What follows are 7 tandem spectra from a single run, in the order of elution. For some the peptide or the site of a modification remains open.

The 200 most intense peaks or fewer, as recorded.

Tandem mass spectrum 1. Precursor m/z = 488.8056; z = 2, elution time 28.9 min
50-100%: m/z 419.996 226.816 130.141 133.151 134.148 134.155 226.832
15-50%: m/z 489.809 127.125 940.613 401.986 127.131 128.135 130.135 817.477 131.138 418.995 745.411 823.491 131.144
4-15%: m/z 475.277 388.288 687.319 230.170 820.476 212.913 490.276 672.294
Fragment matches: -
Top candidate: unassigned

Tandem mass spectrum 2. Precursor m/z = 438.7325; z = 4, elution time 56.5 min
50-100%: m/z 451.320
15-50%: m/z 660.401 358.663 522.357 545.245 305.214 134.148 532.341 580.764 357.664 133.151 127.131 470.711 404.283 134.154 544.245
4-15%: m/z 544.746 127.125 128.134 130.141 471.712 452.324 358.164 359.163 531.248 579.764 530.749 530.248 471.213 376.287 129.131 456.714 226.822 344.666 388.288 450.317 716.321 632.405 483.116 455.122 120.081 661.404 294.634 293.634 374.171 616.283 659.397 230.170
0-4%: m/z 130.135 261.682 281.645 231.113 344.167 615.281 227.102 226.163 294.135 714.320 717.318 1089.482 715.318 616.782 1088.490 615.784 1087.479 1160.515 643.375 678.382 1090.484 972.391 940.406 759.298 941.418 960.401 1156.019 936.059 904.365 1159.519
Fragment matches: -
Top candidate: not identified

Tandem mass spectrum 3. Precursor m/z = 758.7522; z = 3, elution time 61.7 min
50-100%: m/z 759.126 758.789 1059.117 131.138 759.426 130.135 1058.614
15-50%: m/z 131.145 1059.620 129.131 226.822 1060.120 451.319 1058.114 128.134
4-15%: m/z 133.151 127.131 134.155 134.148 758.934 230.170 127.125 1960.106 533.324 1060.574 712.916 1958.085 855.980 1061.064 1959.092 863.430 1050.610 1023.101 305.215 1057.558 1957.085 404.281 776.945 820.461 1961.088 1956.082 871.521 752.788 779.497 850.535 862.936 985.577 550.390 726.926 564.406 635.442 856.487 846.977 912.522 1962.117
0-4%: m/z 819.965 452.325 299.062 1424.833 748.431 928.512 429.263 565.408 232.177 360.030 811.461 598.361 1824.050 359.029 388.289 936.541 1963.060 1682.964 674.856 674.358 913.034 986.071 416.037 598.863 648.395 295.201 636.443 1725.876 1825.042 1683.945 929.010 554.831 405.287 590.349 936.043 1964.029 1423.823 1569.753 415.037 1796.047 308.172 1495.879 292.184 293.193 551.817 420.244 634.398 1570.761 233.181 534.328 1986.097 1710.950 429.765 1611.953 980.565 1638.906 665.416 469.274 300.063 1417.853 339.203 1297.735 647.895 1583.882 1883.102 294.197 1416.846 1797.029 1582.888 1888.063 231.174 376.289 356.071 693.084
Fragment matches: 131.138 -> reporter ion, 130.135 -> reporter ion, 131.145 -> reporter ion, 129.131 -> reporter ion, 451.319 -> y1, 128.134 -> reporter ion, 133.151 -> reporter ion, 127.131 -> reporter ion, 134.155 -> reporter ion, 134.148 -> reporter ion, 127.125 -> reporter ion, 305.215 -> cleaved tag, 862.936 -> b12^2, 550.390 -> y2, 452.325 -> y1 M+1, 811.461 -> y4-NH3, 674.856 -> b9^2 M+1, 674.358 -> b9^2, 648.395 -> y3-NH3, 551.817 -> b7^2, 420.244 -> b1, 665.416 -> y3
Top candidate: [TMTpro]-DTSRPIQMNVYDVK[TMTpro] (confidence 60%)
Probably mixed in: [TMTpro]-VEPARPVAAVEAGSALK[TMTpro] [z=3] - 533.324 -> b2, 564.406 -> y2, 635.442 -> y3, 779.497 -> y5, 850.535 -> y6, 1416.846 -> y12, 1423.823 -> b11

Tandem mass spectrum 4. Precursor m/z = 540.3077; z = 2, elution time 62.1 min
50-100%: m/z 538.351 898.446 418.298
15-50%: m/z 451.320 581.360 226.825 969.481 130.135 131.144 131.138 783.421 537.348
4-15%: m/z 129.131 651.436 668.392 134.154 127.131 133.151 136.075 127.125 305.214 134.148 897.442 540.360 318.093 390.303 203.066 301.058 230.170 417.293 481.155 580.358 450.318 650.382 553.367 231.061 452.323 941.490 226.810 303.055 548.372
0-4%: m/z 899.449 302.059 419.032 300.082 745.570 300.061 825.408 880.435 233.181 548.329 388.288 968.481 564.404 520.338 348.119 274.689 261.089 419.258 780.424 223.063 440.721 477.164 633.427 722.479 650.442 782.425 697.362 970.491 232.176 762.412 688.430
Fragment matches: 451.320 -> y1, 130.135 -> reporter ion, 131.144 -> reporter ion, 131.138 -> reporter ion, 129.131 -> reporter ion, 134.154 -> reporter ion, 127.131 -> reporter ion, 133.151 -> reporter ion, 127.125 -> reporter ion, 305.214 -> cleaved tag, 134.148 -> reporter ion, 452.323 -> y1 M+1, 564.404 -> y2, 348.119 -> b3, 261.089 -> b2
Top candidate: [Acetyl]-MSSAPIK[TMTpro] (confidence 30%)

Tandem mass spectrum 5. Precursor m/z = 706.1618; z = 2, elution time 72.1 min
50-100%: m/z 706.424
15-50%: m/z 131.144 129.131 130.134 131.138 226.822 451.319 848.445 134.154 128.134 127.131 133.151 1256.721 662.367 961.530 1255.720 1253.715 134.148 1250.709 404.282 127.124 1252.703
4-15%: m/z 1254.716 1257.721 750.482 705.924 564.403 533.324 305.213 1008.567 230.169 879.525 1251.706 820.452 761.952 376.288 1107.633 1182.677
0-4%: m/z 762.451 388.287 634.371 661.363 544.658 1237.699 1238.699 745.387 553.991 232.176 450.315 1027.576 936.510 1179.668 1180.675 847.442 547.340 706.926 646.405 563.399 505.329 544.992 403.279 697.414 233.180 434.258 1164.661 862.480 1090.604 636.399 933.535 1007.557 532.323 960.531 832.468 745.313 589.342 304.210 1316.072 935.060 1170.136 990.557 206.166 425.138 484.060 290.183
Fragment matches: -
Top candidate: unknown

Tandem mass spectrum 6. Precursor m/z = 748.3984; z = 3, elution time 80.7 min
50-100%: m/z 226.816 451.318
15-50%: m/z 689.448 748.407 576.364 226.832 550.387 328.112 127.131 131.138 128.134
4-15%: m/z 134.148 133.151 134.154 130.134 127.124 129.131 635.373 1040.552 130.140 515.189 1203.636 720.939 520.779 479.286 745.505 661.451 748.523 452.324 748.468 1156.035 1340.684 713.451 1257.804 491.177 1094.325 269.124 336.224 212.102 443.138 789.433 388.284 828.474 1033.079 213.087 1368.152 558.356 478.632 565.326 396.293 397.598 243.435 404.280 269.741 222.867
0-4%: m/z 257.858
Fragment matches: 451.318 -> y1, 689.448 -> b4, 576.364 -> b3, 550.387 -> y2, 328.112 -> internal-DPD, 127.131 -> reporter ion, 131.138 -> reporter ion, 128.134 -> reporter ion, 134.148 -> reporter ion, 133.151 -> reporter ion, 134.154 -> reporter ion, 130.134 -> reporter ion, 127.124 -> reporter ion, 129.131 -> reporter ion, 1040.552 -> y6, 130.140 -> reporter ion, 515.189 -> internal-PNGMD, 1203.636 -> b9, 520.779 -> y6^2, 661.451 -> a4, 452.324 -> y1 M+1, 713.451 -> y3, 491.177 -> internal-PDDY, 269.124 -> internal-PNG, 443.138 -> internal-DPDD, 828.474 -> y4, 558.356 -> b3-H2O
Top candidate: [TMTpro]-GLTLPNGMDPDDYVK[TMTpro] (confidence 95%)
Modified residues: a TMTpro tag on the N-terminus and a TMTpro tag on K15 | Monoisotopic mass: 2242.1801 Da | Error: -3.0 ppm | Intensity explained: 55% | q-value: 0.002 | From protein: DNA primase (dnaG, Q6MR58) | Protein's organism: Bdellovibrio bacteriovorus

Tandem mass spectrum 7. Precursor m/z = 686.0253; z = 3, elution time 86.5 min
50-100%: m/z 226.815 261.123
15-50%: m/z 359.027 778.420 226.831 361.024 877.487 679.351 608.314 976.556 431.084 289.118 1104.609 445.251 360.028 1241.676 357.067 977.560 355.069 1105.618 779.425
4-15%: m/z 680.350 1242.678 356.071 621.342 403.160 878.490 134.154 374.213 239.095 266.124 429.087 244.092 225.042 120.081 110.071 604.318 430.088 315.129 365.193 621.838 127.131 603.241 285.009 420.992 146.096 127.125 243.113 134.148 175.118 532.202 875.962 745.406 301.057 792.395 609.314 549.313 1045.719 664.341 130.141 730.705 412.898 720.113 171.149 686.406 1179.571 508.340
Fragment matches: -
Top candidate: unknown

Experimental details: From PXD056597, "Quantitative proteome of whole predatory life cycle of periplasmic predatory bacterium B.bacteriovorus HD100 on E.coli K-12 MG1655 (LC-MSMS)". The sample was sourced from Bdellovibrio bacteriovorus HD100. The study measures the proteome of the predatory bacterium Bdellovibrio bacteriovorus HD100 across its whole predatory life cycle on Escherichia coli K-12 MG1655 prey, sampling from 15 min to 7 h after mixing, plus attack-phase predator and prey-only controls. Each biological replicate (five in total) was TMTpro 18-plex labelled with a pooled reference, then fractionated at high pH before LC-MS/MS. The proteins underwent trypsin digestion. The spectra were recorded on Orbitrap Fusion Lumos.